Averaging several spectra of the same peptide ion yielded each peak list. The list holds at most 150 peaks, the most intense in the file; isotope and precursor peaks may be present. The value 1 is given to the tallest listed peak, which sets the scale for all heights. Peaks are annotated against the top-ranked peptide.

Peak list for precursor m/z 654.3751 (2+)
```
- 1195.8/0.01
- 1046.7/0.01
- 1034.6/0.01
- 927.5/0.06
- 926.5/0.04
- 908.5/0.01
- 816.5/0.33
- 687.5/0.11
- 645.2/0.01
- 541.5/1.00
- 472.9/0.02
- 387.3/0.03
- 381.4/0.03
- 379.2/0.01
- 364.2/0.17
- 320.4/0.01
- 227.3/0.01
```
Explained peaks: {"387.3": "y(3) +IVR", "687.5": "y(6) +SNV", "816.5": "y(7) +E", "541.5": "y(9)^2 +HQ", "227.3": "b(2) +LI", "364.2": "b(3) +H", "1034.6": "b(9)", "926.5": "y(8)-H2O", "927.5": "y(8)-NH3"}
Proposed peptides:
#1 LIHQESNVIVR (confident, 99%)
Modifications: none; Monoisotopic mass: 1306.7357 Da; Protein: Ribonuclease E (rne, P21513); Taxon: Escherichia coli; Order not shown by the fragments: S6-V8, V10-R11

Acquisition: The sample was prepared from Escherichia coli. The data were collected using HCD fragmentation. Fragment tolerance: 0.5 m/z.